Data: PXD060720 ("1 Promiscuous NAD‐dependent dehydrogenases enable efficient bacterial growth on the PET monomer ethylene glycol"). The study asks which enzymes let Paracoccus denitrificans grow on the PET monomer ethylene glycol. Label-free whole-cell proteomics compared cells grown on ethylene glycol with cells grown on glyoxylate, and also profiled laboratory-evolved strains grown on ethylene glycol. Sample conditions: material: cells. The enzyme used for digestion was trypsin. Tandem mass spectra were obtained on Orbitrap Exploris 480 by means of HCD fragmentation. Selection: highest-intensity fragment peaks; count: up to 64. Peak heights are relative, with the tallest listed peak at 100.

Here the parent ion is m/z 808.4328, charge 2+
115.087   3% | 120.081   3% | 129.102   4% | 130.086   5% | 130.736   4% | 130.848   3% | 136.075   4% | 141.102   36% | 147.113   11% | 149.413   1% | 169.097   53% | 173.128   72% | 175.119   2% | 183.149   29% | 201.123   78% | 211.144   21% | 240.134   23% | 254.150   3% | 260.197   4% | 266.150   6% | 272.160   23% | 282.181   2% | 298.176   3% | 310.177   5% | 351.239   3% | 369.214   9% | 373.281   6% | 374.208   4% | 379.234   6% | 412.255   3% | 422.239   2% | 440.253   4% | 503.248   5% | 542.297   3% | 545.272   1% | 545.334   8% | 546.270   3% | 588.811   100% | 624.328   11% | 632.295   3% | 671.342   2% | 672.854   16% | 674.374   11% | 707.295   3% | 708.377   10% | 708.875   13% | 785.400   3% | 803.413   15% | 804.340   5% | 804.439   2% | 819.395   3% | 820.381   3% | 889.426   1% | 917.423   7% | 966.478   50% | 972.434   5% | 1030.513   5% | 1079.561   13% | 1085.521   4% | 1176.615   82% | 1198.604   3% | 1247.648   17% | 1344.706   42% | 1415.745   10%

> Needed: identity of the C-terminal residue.
Residue: lysine (K).

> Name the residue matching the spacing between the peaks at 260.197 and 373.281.
It works out to 113.084, which fits leucine or isoleucine (L/I) (residue mass 113.084).

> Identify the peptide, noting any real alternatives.
SIAPAPIYEEGDLIK (0.99)

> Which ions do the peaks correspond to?
147.113 y1 | 260.197 y2 | 373.281 y3 | 545.334 y5 | 674.374 y6 | 803.413 y7 | 966.478 y8 | 1079.561 y9 | 1176.615 y10 | 588.811 y10²⁺ | 1247.648 y11 | 624.328 y11²⁺ | 1344.706 y12 | 672.854 y12²⁺ | 1415.745 y13 | 708.377 y13²⁺ | 201.123 b2 | 272.160 b3 | 369.214 b4 | 440.253 b5 | 129.102 y1-H2O | 130.086 y1-NH3 | 785.400 y7-H2O | 254.150 b3-H2O | 422.239 b5-H2O | 173.128 a2 | 412.255 a5 | 141.102 internal AP-CO | 169.097 internal AP | 183.149 internal PI-CO | 211.144 internal PI | 240.134 internal APA | 266.150 internal PAP | 282.181 internal IAP | 374.208 internal PIY | 379.234 internal PAPI | 503.248 internal PIYE | 542.297 internal PAPIY | 632.295 internal PIYEE | 671.342 internal PAPIYE | 136.075 Y immonium | 708.875 y13²⁺ iso1

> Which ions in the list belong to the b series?
b2, b3, b4 and b5.

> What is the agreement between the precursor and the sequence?
Calculated m/z 808.4325 implies an error of +0.3 ppm.